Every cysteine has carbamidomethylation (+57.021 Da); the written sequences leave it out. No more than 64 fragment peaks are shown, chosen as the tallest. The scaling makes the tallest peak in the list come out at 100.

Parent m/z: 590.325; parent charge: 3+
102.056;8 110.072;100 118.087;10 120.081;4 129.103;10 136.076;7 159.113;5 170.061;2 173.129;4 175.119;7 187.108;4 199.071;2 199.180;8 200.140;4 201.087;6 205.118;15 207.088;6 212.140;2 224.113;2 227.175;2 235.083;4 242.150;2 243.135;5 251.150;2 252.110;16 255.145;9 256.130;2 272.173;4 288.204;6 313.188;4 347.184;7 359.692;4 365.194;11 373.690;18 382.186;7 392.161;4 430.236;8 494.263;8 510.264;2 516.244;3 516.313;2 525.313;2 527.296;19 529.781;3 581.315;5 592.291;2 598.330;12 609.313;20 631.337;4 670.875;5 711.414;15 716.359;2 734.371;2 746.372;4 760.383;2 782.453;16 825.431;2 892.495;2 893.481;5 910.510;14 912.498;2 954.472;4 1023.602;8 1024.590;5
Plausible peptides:
* HNLPFHLQALAPASPR - 99%
Modifications: none; Chemical formula: C81H125N25O20; Monoisotopic mass: 1767.9533 Da; Explained intensity: 69%; Organism: Neurospora crassa; Residues whose order the peaks leave open: H1-N2, P4-F5, A13-S14
Peak assignments: {"110.072": "H immonium", "120.081": "F immonium", "175.119": "y1", "224.113": "a2", "235.083": "b2-NH3", "242.150": "internal LQ", "251.150": "internal HL", "252.110": "b2", "255.145": "y2-NH3", "256.130": "internal PAS", "272.173": "y2", "313.188": "internal LQA", "347.184": "b3-H2O", "365.194": "b3", "373.690": "b6^2", "382.186": "internal PFH", "430.236": "y4", "494.263": "b8^2", "510.264": "y5-NH3", "527.296": "y5", "529.781": "b9^2", "592.291": "b5-NH3", "598.330": "y6", "609.313": "b5", "711.414": "y7", "746.372": "b6", "782.453": "y8", "892.495": "y9-H2O", "893.481": "y9-NH3", "910.510": "y9", "1023.602": "y10"}

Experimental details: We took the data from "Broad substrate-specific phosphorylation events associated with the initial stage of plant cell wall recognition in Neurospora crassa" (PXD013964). The biological material was derived from Neurospora crassa. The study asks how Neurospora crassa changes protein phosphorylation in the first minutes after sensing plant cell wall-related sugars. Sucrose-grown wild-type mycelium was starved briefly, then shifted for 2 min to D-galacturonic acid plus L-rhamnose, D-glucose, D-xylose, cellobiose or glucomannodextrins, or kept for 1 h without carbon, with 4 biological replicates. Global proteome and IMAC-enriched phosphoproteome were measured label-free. Sample conditions: strain: FGSC 2489; genotype: wild type; medium: Vogel's salts, pre-grown on 2% sucrose; treatment: D-galacturonic acid + L-rhamnose; dose: 1 mM each; time: 2 minute. Proteolysis was carried out with trypsin. Run on Q Exactive.